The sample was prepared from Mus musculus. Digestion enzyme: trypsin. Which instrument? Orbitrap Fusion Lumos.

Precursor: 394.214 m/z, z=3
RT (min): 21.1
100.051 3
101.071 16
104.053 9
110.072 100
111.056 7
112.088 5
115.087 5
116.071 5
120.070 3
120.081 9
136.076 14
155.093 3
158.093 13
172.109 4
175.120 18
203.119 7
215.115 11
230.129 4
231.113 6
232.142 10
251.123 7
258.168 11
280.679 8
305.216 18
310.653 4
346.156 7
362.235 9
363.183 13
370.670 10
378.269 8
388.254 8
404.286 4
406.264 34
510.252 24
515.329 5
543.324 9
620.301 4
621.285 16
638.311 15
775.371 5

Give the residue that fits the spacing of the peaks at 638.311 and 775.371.
With a residue mass of 137.059, histidine (H) matches the gap of 137.060.

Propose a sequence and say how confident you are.
[+304.2071]-THQFMGR
Reliability: confident
Alternative assignments: none in contention

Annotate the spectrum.
175.120 y(1); 232.142 y(2); 363.183 y(3); 510.252 y(4); 638.311 y(5); 775.371 y(6); 406.264 b(1); 543.324 b(2); 158.093 y(1)-NH3; 215.115 y(2)-NH3; 346.156 y(3)-NH3; 621.285 y(5)-NH3; 378.269 a(1); 515.329 a(2); 101.071 imm Q; 104.053 imm M; 110.072 imm H; 112.088 imm R-NH3; 120.081 imm F; 305.216 whole tag

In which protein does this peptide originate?
Sodium/potassium-transporting ATPase subunit beta-2 (Atp1b2, P14231), residues 26 to 32.

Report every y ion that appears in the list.
y1, y2, y3, y4, y5 and y6.

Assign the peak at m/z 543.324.
The signal at m/z 543.324 corresponds to b(2), namely the first 2 residues (TH), charge 1+.